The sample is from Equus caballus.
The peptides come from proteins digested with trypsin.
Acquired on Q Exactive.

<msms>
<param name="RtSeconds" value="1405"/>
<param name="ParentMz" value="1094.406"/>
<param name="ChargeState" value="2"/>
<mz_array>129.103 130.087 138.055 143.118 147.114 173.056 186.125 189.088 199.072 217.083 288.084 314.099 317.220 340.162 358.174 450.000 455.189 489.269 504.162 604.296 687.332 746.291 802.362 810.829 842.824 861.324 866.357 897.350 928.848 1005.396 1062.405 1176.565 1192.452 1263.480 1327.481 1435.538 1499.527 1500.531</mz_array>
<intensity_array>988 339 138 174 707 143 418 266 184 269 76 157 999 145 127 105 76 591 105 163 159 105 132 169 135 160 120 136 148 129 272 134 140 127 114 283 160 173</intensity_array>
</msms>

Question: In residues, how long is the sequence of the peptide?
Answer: A total of 21 residues.

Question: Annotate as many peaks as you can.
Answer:
* 129.103 = y1-H2O+
* 130.087 = y1-NH3+
* 147.114 = y1+
* 173.056 = int. DG
* 186.125 = int. GK
* 189.088 = a2+
* 199.072 = b2-H2O+
* 217.083 = b2+
* 288.084 = int. DGD
* 314.099 = b3-H2O+
* 317.220 = y3+
* 358.174 = int. GDGK
* 489.269 = y5+
* 504.162 = b5+
* 604.296 = y6+
* 687.332 = y7-CH4SO+
* 746.291 = b8+
* 802.362 = y8-CH4SO+
* 810.829 = y16-CH4SO++
* 842.824 = y16++
* 861.324 = b9+
* 866.357 = y8+
* 928.848 = y18++
* 1062.405 = p-CH4SO++
* 1192.452 = y11-CH4SO+
* 1263.480 = y12-CH4SO+
* 1327.481 = y12+
* 1435.538 = y14-CH4SO+
* 1499.527 = y14+
* 1500.531 = y14+ 13C

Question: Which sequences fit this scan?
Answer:
1. DTDGDGKGDAC(cam)DDDM(ox)DGDGIK	99%